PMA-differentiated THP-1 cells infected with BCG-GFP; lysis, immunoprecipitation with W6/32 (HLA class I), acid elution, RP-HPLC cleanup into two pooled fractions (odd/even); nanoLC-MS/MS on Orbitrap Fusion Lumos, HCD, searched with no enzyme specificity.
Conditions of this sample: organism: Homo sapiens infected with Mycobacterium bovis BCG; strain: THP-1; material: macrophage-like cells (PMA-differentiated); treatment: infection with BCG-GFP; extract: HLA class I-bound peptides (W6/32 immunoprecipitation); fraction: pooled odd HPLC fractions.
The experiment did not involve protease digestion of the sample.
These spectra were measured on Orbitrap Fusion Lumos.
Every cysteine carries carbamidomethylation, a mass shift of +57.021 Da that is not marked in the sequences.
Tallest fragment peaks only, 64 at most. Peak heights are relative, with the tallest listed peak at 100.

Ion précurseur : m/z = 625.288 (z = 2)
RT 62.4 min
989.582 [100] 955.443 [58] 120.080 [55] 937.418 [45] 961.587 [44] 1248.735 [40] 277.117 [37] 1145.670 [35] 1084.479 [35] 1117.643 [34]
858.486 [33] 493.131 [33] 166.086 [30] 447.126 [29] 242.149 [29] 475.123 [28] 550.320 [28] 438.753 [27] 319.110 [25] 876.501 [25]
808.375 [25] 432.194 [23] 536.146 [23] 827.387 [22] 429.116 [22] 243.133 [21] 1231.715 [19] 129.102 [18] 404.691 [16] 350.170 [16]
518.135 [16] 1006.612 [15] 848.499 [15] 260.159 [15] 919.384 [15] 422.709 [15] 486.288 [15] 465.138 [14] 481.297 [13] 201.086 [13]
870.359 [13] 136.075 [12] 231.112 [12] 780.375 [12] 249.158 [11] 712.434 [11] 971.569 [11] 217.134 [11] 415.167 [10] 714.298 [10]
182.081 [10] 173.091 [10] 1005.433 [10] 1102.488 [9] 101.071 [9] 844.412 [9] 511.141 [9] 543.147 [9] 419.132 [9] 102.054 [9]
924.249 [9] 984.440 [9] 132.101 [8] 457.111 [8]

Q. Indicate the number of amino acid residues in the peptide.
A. The peptide has 10 residues.

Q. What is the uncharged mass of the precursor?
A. 1248.561 Da, obtained as 2 × (m/z − 1.00728).

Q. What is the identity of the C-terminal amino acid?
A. The residue is phenylalanine (F).

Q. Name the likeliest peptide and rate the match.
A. FPMNHSLQEF
Est. probability: 0.99
Could also be: none

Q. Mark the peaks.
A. 101.071 -> imm. Q; 102.054 -> imm. E; 120.080 -> imm. F; 166.086 -> y1; 217.134 -> a2; 277.117 -> y2-H2O; 714.298 -> b6; 827.387 -> b7; 937.418 -> b8-H2O; 955.443 -> b8; 1005.433 -> y8; 1084.479 -> b9; 1102.488 -> y9

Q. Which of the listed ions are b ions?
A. b6, b7, b8 and b9.

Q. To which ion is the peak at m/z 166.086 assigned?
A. The peak at m/z 166.086 is the ion y1, which here means the last residue (F), charge 1+.